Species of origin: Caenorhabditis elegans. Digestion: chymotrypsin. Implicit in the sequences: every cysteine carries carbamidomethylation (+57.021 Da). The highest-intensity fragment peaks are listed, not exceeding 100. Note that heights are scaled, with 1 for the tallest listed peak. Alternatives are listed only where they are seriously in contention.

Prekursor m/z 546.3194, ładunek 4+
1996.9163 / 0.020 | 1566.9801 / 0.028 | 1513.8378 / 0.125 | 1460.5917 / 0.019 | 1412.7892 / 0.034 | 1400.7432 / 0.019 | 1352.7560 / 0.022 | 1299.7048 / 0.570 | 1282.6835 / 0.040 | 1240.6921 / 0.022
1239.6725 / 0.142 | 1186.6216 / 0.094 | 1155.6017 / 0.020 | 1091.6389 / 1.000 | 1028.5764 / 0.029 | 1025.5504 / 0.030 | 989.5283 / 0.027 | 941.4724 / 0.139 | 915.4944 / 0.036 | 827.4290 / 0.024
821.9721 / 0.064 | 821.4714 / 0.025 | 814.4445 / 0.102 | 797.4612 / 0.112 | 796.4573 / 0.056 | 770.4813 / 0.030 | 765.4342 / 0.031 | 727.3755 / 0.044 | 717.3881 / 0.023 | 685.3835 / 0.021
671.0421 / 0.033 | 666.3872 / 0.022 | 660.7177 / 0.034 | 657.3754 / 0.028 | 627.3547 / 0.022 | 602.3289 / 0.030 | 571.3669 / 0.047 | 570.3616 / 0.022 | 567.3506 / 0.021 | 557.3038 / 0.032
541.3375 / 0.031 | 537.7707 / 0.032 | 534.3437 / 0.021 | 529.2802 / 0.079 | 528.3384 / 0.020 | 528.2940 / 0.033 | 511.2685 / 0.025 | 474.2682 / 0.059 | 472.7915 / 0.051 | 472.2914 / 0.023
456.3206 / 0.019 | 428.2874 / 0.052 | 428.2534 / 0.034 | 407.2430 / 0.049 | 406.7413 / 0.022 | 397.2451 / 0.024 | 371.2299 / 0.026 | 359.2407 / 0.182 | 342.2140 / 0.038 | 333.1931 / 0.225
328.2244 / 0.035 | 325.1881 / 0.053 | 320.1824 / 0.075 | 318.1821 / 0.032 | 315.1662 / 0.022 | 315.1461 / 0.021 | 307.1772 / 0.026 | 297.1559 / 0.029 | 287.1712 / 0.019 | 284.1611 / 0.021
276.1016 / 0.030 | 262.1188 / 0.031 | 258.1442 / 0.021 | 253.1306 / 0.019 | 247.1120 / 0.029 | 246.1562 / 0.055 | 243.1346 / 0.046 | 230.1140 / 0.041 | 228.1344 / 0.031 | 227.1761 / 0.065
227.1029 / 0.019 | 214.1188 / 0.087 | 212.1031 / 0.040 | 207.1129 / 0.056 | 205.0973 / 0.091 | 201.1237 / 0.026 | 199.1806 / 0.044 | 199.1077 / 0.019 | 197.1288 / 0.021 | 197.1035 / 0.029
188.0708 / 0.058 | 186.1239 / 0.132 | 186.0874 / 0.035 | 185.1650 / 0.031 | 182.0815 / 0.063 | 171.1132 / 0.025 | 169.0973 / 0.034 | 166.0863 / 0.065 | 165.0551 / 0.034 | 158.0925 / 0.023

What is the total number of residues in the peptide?
Residue count: 20.

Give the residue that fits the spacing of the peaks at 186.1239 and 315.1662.
The spacing comes out at 129.0423. That corresponds to glutamate (E), residue mass 129.0426.

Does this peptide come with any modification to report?
Nope.

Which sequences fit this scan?
GKEILKTIPGRVSTEVDARL
Certainty: firm, 99%

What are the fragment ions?
359.2407 y3
474.2682 y4
287.1712 y5²⁺
989.5283 y9
1299.7048 y12
1412.7892 y13
1513.8378 y14
821.4714 y15²⁺
666.3872 y18³⁺
186.1239 b2
315.1662 b3
428.2534 b4
541.3375 b5
770.4813 b7
342.2140 y3-NH3
1282.6835 y12-NH3
169.0973 b2-NH3
297.1559 b3-H2O
796.4573 b15-H2O²⁺
1091.6389 p²⁺
371.2299 internal KEI
456.3206 internal ILKT

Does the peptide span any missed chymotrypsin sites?
The sequence shows 1: after L5.

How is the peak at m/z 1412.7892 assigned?
m/z 1412.7892 is identified as y13, representing the last 13 residues (IPGRVSTEVDARL), charge 1+.

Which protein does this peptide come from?
Transaldolase (tald-1, Q966C7), residues 81 to 100.

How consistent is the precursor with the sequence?
Calculated m/z: 546.3193; error: +0.2 ppm.